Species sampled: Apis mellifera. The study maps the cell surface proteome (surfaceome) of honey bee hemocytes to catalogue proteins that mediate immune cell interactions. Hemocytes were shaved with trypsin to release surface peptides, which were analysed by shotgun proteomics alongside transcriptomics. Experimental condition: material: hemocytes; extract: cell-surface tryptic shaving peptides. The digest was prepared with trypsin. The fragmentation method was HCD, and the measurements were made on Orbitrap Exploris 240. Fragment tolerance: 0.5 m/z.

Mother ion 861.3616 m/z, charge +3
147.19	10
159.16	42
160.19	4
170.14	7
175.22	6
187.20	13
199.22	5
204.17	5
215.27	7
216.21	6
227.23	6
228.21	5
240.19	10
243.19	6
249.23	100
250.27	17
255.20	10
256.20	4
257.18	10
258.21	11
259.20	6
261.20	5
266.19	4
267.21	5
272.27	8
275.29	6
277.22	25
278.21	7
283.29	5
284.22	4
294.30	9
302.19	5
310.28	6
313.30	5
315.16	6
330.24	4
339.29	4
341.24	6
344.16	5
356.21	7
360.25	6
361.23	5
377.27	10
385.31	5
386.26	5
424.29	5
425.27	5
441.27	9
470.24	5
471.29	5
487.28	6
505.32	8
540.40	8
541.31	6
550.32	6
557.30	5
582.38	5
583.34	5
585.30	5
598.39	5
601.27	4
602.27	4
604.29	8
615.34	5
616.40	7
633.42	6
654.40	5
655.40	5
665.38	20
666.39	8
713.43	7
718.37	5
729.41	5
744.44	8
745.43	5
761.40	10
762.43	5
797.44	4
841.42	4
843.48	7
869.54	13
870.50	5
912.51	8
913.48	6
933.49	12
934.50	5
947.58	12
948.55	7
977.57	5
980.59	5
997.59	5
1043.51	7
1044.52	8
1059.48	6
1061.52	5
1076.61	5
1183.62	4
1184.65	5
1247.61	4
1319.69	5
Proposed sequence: YIM[Oxidation]DNSHQQSDWQSQNYM[Oxidation]FK (0.95)
Mods: oxidation on M3 and oxidation on M18; Monoisotopic mass: 2581.0638 Da; Mass error: -0.3 ppm; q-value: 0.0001
Fragment matches:
| m/z | ion |
|---|---|
| 147.19 | y1 |
| 159.16 | imm W |
| 249.23 | a2 |
| 277.22 | b2 |
| 294.30 | y2 |
| 441.27 | y3 |
| 604.29 | y4 |
| 718.37 | y5 |
| 761.40 | b12++ |
| 933.49 | y7 |
| 934.50 | y7 isotope |
| 1043.51 | y8-H2O |
| 1044.52 | y8-NH3 |
| 1061.52 | y8 |
| 1247.61 | y9 |